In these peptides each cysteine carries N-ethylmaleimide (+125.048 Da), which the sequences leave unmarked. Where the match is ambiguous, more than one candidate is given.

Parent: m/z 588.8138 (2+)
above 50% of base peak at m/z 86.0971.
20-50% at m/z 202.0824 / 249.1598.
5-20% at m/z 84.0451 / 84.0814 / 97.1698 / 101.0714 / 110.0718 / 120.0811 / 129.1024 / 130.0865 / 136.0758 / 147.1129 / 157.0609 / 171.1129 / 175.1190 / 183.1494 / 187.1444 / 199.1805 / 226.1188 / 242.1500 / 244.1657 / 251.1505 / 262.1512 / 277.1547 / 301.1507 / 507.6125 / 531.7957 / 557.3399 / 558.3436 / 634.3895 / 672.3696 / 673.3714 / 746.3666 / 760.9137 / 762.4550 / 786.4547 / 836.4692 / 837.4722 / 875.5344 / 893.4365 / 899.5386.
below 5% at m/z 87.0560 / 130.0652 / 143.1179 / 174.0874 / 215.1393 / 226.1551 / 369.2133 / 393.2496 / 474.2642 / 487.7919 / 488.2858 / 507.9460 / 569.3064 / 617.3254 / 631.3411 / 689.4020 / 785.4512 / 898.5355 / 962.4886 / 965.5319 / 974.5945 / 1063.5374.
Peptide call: LGIFEEELAR (confidence 99%)
Elemental formula: C53H85N13O17
Error: -4.7 ppm
Bonds covered: 7 of 9
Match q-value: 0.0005
Source protein: Serine/threonine-protein kinase Warts (wts, Q9VA38)
Location: 812-821
Taxon: Drosophila melanogaster
Stretches of unproven order: E7-A9
Interpreted peaks:
ion	m/z
immonium E-H2O	84.0451
immonium L/I	86.0971
immonium F	120.0811
a2	143.1179
b2	171.1129
y1	175.1190
y4	488.2858
y5	617.3254
y6	746.3666
y7	893.4365
y9	1063.5374

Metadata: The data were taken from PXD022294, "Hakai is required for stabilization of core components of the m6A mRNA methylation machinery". Sample source (organism): Drosophila melanogaster. Conditions of this sample: strain: S2R+; material: cells; genotype: control knockdown (lacZ dsRNA). Digestion protease: trypsin. Acquisition details: instrument Q Exactive Plus, fragmentation HCD.